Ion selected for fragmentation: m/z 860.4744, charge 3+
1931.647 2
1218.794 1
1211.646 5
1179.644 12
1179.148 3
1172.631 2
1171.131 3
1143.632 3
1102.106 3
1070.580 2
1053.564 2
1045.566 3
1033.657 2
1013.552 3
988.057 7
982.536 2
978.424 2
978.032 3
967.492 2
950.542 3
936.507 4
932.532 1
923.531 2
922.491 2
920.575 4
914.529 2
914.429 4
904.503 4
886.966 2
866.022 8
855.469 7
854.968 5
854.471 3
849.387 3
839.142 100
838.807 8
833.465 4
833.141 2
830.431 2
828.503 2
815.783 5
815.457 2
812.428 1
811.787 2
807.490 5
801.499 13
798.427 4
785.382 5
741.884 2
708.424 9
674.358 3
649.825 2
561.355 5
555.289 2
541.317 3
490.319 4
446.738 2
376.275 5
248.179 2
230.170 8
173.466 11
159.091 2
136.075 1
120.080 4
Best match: (tmt)-M(ox)LN(deam)EDELRDALLLVFANK(tmt)
Match confidence: 0.98
Mods: a TMT 6/10/11-plex tag on the N-terminus, oxidation on M1, deamidation on N3 and a TMT 6/10/11-plex tag on K18
Calculated monoisotopic mass: 2578.4082 Da
Source protein: ADP-ribosylation factor (CTHT_0058060, G0SCQ5)
Location: 113-130
Neutral mass: 2578.401 Da
Explained peaks:
1931.647 2 ?
1218.794 1 ?
1211.646 5 ?
1179.644 12 ?
1179.148 3 ?
1172.631 2 ?
1171.131 3 ?
1143.632 3 ?
1102.106 3 y17++
1070.580 2 ?
1053.564 2 ?
1045.566 3 b16++
1033.657 2 y7
1013.552 3 ?
988.057 7 y15++
982.536 2 ?
978.424 2 b6
978.032 3 ?
967.492 2 ?
950.542 3 ?
936.507 4 b14++
932.532 1 ?
923.531 2 y14++
922.491 2 ?
920.575 4 y6
914.529 2 y14-H2O++
914.429 4 b6-CH4SO
904.503 4 ?
886.966 2 b13++
866.022 8 y13++
855.469 7 ?
854.968 5 ?
854.471 3 precursor-H2O+++
849.387 3 b5
839.142 100 precursor-CH4SO+++
838.807 8 ?
833.465 4 ?
833.141 2 ?
830.431 2 b12++
828.503 2 ?
815.783 5 ?
815.457 2 ?
812.428 1 ?
811.787 2 ?
807.490 5 y5
801.499 13 y12++
798.427 4 ?
785.382 5 b5-CH4SO
741.884 2 ?
708.424 9 y4
674.358 3 ?
649.825 2 ?
561.355 5 y3
555.289 2 ?
541.317 3 b3-CH4SO
490.319 4 y2
446.738 2 ?
376.275 5 y1
248.179 2 ?
230.170 8 cleaved tag
173.466 11 ?
159.091 2 ?
136.075 1 ?
120.080 4 immonium F

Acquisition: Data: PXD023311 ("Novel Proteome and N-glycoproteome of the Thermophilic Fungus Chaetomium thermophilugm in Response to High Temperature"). Species of origin: Thermochaetoides thermophila. The sample: strain: CGMCC 3.17990; material: mycelium; medium: CCM medium; time: 3 days growth; temperature: 30, 50 and 55 °C mixed in one TMT set; fraction: 6. The digesting enzyme was trypsin. The instrument in this experiment was Q Exactive Plus; ions were fragmented by HCD.